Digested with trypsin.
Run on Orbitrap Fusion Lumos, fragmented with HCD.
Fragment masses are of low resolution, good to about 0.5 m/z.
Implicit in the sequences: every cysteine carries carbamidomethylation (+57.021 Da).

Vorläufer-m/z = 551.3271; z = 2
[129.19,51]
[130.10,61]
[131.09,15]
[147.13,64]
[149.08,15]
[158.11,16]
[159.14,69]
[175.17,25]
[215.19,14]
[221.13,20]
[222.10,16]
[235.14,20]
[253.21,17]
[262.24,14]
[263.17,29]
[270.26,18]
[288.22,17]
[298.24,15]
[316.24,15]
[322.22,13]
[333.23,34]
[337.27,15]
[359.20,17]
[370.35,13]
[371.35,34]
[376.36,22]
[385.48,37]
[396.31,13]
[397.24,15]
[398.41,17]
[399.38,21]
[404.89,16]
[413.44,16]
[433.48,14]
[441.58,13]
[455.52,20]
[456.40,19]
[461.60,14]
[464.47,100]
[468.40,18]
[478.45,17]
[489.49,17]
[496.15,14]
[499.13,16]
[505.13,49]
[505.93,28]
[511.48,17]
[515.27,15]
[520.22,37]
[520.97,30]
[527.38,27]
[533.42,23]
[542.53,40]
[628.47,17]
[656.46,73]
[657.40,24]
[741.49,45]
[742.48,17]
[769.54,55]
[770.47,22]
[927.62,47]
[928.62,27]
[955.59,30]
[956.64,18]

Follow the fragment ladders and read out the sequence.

Precursor (2+) at m/z 551.3271: neutral mass 1100.640 Da.

b series | from N-terminus | start H+ (1.007):
b2 270.26: +269.25 = possibly L/I + R
b3 398.41: +128.15 = K/Q
b4 527.38: +128.97 = E
b5 656.46: +129.08 = E
b6 769.54: +113.08 = L/I
b7 955.59: +186.05 = W
How far from the last b ion to MH+ minus water? 128.05 = K/Q

That gives <gap 269.25>(K/Q)EELW(K/Q); these steps do not settle the rest. L = Leu or Ile.

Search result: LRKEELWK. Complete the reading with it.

269.25 Da is LR, whose residues add up to 269.185.
The peptide's calculated mass is 1100.634 Da.

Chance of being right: 0.99
Marked peaks: 129.19 y1-H2O, 130.10 y1-NH3, 147.13 y1, 159.14 imm(W), 253.21 b2-NH3, 270.26 b2, 288.22 y4++, 316.24 y2-NH3, 333.23 y2, 370.35 a3, 385.48 b6++, 398.41 b3, 527.38 b4, 542.53 p-H2O++, 628.47 a5, 656.46 b5, 657.40 b5 iso1, 769.54 b6, 770.47 b6 iso1, 955.59 b7, 956.64 b7 iso1